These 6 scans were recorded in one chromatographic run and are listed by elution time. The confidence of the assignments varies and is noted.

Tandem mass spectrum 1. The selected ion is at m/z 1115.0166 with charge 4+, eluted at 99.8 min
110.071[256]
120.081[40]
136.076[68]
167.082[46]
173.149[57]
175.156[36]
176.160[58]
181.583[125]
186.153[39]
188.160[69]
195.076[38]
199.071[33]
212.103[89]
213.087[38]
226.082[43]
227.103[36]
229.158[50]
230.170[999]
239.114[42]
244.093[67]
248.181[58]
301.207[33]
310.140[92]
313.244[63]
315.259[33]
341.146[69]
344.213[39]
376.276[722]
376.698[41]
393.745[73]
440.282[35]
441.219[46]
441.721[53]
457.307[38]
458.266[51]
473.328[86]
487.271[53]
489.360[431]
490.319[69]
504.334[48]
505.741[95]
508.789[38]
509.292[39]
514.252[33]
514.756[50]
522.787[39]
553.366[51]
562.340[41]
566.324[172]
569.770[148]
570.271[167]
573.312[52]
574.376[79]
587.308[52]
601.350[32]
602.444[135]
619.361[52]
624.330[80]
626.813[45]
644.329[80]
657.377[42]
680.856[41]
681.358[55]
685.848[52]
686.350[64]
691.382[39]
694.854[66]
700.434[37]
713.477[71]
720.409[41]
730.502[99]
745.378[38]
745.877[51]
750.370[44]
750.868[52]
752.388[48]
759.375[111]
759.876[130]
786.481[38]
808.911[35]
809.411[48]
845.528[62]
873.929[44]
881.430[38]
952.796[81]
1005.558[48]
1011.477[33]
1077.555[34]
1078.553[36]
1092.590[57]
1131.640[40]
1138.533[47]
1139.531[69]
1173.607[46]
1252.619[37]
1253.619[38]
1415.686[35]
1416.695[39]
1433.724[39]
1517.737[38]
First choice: [+229.1629]-ARIFS[+79.9663]EEENTEVESAENNHTNSLNPNESC[+57.0215]DQIIK[+229.1629]
Match probability: 0.99
Elemental formula: C176[13C]8H293N50[15N]2O72PS; Calculated monoisotopic mass: 4456.0532 Da; Error: -3.6 ppm; Matched intensity: 51%; Protein's organism: Plasmodium falciparum
Labelled peaks:
110.07 → immonium H
120.08 → immonium F
229.16 → b2++
230.17 → cleaved tag
301.21 → b1
341.15 → int PNE
376.28 → y1
393.75 → b5-H3PO4++
440.28 → b2-NH3
457.31 → b2
458.27 → b6-H3PO4++
489.36 → y2
522.79 → b7-H3PO4++
553.37 → b3-NH3
587.31 → b8-H3PO4++
602.44 → y3
644.33 → b9-H3PO4++
694.85 → b10-H3PO4++
700.43 → b4-NH3
713.48 → y4-NH3
730.50 → y4
759.38 → b11-H3PO4++
759.88 → b11-H3PO4++ isotope
786.48 → b5-H3PO4
808.91 → b12-H3PO4++
809.41 → b12-H3PO4++ isotope
845.53 → y5
1005.56 → y6
1092.59 → y7
1173.61 → b8-H3PO4
1517.74 → b11-H3PO4

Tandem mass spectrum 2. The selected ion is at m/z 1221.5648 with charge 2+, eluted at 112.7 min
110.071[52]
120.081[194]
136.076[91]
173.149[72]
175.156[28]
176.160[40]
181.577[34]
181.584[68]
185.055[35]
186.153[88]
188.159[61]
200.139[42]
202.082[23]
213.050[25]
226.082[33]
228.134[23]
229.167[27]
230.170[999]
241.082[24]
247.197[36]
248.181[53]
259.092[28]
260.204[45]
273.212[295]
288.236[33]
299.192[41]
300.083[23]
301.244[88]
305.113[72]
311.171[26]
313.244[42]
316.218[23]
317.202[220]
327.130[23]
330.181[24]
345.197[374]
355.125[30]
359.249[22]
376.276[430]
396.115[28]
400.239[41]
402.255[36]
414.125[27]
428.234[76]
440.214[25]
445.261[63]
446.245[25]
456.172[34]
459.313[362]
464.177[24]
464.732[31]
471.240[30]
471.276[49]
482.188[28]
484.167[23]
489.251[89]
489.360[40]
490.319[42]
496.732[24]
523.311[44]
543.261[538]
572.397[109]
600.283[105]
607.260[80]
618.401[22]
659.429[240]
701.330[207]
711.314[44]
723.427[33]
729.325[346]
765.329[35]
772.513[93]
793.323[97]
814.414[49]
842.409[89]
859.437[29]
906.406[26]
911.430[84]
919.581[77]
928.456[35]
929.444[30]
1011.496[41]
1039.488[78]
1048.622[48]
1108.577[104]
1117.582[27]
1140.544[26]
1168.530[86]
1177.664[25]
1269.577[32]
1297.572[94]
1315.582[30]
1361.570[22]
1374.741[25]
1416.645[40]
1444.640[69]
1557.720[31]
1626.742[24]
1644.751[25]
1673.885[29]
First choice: [+229.1629]-DM[+15.9949]DGEIS[+79.9663]QEEFLSIM[+15.9949]K[+229.1629]
Match probability: 0.98
Elemental formula: C95[13C]8H167N20[15N]2O39PS2; Calculated monoisotopic mass: 2441.1149 Da; Error: +0.1 ppm; Matched intensity: 57%
Labelled peaks:
120.08 → immonium F
230.17 → cleaved tag
317.20 → a1
345.20 → b1
359.25 → y1-NH3
376.28 → y1
428.23 → b2-CH4SO
459.31 → y2-CH4SO
523.31 → y2
543.26 → b3-CH4SO
572.40 → y3-CH4SO
600.28 → b4-CH4SO
607.26 → b3
659.43 → y4-CH4SO
723.43 → y4
729.33 → b5-CH4SO
765.33 → a5
772.51 → y5-CH4SO
793.32 → b5
842.41 → b6-CH4SO
906.41 → b6
919.58 → y6-CH4SO
1048.62 → y7-CH4SO
1177.66 → y8-CH4SO
1361.57 → b10-H3PO4

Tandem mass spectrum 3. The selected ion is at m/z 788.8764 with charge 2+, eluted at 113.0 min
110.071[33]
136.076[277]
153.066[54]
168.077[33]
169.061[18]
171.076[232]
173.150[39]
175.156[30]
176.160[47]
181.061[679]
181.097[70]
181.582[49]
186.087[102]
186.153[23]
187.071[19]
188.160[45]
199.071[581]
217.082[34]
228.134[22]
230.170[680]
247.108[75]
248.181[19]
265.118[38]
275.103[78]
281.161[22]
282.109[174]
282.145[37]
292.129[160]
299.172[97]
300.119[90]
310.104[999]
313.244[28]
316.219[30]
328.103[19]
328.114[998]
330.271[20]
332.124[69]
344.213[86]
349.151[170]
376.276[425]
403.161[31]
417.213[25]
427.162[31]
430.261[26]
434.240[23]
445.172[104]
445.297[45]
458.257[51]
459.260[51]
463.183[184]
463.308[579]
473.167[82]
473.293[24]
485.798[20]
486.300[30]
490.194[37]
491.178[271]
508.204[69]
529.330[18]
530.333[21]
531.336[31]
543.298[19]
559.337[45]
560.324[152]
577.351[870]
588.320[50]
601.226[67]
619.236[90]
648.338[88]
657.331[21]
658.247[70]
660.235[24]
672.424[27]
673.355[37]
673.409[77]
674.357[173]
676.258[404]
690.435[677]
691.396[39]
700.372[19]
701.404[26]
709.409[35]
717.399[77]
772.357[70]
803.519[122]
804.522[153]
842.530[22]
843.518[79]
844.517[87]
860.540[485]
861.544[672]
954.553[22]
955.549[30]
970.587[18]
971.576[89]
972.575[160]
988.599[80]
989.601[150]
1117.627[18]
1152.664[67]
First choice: [+42.0106]-SS[+79.9663]EYQGLLNSK[+229.1629]
Match probability: 0.80
Close rivals: [+42.0106]-S[+79.9663]SEYQGLLNSK[+229.1629] [0.15]
Protein's organism: Plasmodium falciparum
Labelled peaks (top candidate):
136.08 → immonium Y
186.09 → int QG
199.07 → b2-H3PO4
228.13 → int LN
230.17 → cleaved tag
292.13 → int YQ
299.17 → int QGL
328.11 → b3-H3PO4
349.15 → int YQG
376.28 → y1
445.30 → y2-H2O
463.31 → y2
485.80 → y7-H2O++
491.18 → b4-H3PO4
559.34 → y3-H2O
560.32 → y3-NH3
577.35 → y3
619.24 → b5-H3PO4
672.42 → y4-H2O
673.41 → y4-NH3
676.26 → b6-H3PO4
690.44 → y4
803.52 → y5
842.53 → y6-H2O
843.52 → y6-NH3
860.54 → y6
970.59 → y7-H2O
971.58 → y7-NH3
988.60 → y7

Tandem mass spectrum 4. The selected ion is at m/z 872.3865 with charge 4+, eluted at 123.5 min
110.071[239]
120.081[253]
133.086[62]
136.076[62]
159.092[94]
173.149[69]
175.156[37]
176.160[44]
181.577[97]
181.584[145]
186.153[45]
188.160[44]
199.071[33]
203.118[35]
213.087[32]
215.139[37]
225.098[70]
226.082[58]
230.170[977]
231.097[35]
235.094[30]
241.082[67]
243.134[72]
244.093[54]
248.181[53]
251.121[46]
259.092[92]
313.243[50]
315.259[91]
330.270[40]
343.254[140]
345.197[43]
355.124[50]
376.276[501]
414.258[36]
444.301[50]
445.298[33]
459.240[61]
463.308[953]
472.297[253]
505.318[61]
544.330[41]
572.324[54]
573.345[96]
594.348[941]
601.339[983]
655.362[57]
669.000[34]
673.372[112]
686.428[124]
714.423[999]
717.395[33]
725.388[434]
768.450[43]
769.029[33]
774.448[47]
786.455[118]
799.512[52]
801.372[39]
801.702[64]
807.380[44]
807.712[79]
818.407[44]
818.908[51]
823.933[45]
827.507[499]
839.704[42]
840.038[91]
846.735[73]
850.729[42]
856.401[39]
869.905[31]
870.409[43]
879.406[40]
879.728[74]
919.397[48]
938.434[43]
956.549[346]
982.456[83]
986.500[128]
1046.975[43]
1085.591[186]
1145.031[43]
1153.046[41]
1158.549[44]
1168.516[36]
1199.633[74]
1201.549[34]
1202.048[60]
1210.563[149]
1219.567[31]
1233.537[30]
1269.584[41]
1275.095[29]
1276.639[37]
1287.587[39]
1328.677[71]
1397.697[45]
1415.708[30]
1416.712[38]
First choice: [+229.1629]-LEEIIEENESHT[+79.9663]ERT[+79.9663]EGDNFMMSK[+229.1629]
Match probability: 0.75
Close rivals: [+229.1629]-LEEIIEENES[+79.9663]HTERT[+79.9663]EGDNFMMSK[+229.1629] [0.20]; [+229.1629]-LEEIIEENES[+79.9663]HT[+79.9663]ERTEGDNFMMSK[+229.1629] [0.05]
Protein's organism: Plasmodium falciparum
Labelled peaks (top candidate):
110.07 → immonium H
120.08 → immonium F
215.14 → int EI-CO
225.10 → int SH
226.08 → int EN-H2O
230.17 → cleaved tag
231.10 → int EE-CO
241.08 → int EE-H2O
243.13 → int EI
244.09 → int EN
259.09 → int EE
315.26 → a1
343.25 → b1
376.28 → y1
444.30 → a2
445.30 → y2-H2O
463.31 → y2
472.30 → b2
573.35 → a3
594.35 → y3
601.34 → b3
686.43 → a4
714.42 → b4
725.39 → y4
799.51 → a5
818.41 → b12-H3PO4++
818.91 → b12-H3PO4++ isotope
827.51 → b5
956.55 → b6
986.50 → y6
1085.59 → b7
1158.55 → y8
1199.63 → b8
1269.58 → y9-H2O
1287.59 → y9
1328.68 → b9
1397.70 → b10-H2O
1415.71 → b10
1416.71 → b10 isotope

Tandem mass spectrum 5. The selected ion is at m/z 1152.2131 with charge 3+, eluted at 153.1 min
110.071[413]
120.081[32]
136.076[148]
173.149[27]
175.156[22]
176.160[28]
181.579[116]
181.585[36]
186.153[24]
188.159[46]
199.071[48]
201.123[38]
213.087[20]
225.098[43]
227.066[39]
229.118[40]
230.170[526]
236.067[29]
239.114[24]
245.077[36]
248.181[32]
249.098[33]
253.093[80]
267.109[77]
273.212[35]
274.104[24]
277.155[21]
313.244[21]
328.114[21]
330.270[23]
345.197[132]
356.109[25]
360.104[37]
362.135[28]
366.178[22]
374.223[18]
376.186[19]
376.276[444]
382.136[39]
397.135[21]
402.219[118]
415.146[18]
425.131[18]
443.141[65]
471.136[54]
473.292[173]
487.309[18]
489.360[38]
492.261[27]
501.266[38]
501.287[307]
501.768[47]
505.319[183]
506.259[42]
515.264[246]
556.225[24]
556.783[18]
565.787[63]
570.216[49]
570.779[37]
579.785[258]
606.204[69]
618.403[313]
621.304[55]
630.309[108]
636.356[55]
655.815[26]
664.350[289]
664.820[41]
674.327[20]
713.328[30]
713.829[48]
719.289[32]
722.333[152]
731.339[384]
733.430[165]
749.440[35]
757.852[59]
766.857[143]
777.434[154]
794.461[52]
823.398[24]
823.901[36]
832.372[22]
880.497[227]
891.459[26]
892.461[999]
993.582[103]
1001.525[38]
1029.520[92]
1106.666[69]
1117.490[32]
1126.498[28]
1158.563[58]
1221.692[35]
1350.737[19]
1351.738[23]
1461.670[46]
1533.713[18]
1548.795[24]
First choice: [+229.1629]-DGVYLDHETSDALYT[+79.9663]DEDLLFDLEK[+229.1629]
Match probability: 0.55
Close rivals: [+229.1629]-DGVYLDHETSDALY[+79.9663]TDEDLLFDLEK[+229.1629] [0.40]
Protein's organism: Plasmodium falciparum
Labelled peaks (top candidate):
110.07 → immonium H
120.08 → immonium F
136.08 → immonium Y
201.12 → int LD-CO
225.10 → int DH-CO
227.07 → int DE-H2O
229.12 → int LD
230.17 → cleaved tag
239.11 → int HE-CO
245.08 → int DE
249.10 → int HE-H2O
253.09 → int DH
267.11 → int HE
274.10 → int SDA
277.16 → int YL
345.20 → b1
360.10 → int DED
366.18 → int LDH
374.22 → a2
376.19 → int LFD
376.28 → y1
382.14 → int DHE
402.22 → b2
473.29 → a3
487.31 → y2-H2O
501.29 → b3
505.32 → y2
506.26 → b7-H2O++
515.26 → b7++
570.78 → b8-H2O++
579.79 → b8++
618.40 → y3
621.30 → b9-H2O++
630.31 → b9++
636.36 → a4
664.35 → b4
664.82 → b10-H2O++
722.33 → b11-H2O++
731.34 → b11++
733.43 → y4
749.44 → a5
757.85 → b12-H2O++
766.86 → b12++
777.43 → b5
823.40 → b13++
823.90 → b13++ isotope
880.50 → y5
892.46 → b6
993.58 → y6
1001.53 → a7
1029.52 → b7
1106.67 → y7
1158.56 → b8
1221.69 → y8
1350.74 → y9
1351.74 → y9 isotope
1461.67 → b11
1548.80 → y11-H3PO4

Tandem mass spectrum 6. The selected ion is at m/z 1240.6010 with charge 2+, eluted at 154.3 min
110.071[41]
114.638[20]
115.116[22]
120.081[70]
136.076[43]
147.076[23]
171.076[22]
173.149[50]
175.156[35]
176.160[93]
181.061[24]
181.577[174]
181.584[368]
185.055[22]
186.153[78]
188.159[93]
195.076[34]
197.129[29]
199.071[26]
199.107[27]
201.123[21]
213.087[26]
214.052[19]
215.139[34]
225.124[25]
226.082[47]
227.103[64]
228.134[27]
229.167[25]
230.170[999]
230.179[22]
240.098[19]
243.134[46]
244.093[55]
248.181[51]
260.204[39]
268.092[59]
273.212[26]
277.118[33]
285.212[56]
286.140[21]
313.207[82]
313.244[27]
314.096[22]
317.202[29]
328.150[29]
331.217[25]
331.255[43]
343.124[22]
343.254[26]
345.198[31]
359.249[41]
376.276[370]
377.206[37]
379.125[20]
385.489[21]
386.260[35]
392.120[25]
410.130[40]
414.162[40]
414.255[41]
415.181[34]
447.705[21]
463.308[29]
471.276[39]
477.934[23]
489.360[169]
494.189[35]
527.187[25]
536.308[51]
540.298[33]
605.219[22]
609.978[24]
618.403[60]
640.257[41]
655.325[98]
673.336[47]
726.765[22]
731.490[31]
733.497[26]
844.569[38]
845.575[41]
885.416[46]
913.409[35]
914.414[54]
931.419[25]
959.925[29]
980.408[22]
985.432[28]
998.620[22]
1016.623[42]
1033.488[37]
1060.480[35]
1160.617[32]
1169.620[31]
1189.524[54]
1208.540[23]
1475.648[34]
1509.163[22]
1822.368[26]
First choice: [+229.1629]-M[+15.9949]TGS[+79.9663]DEEFEIGDILEIK[+229.1629]
Match probability: 0.70
Close rivals: [+229.1629]-M[+15.9949]T[+79.9663]GSDEEFEIGDILEIK[+229.1629] [0.20]
Protein's organism: Plasmodium falciparum
Labelled peaks (top candidate):
120.08 → immonium F
230.17 → cleaved tag
359.25 → y1-NH3
376.28 → y1
377.21 → b1
414.26 → b2-CH4SO
471.28 → b3-CH4SO
489.36 → y2
618.40 → y3
731.49 → y4
844.57 → y5
845.58 → y5 isotope
1016.62 → y7

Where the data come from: Sample species: Plasmodium falciparum 3D7. Sample details: strain: 3D7 DiCre PP7-HA:loxP; material: schizonts (saponin-lysed parasite pellet); medium: RPMI 1640 with Albumax II in human erythrocytes; extract: SMOAC phosphopeptide enrichment, basic reversed-phase fractionation; tmt channels: vehicle (DMSO) vs rapamycin-induced PP7 disruption, 5 each; fraction: fraction 4. Protease for the digest: trypsin. Data were collected with HCD fragmentation on Orbitrap Eclipse.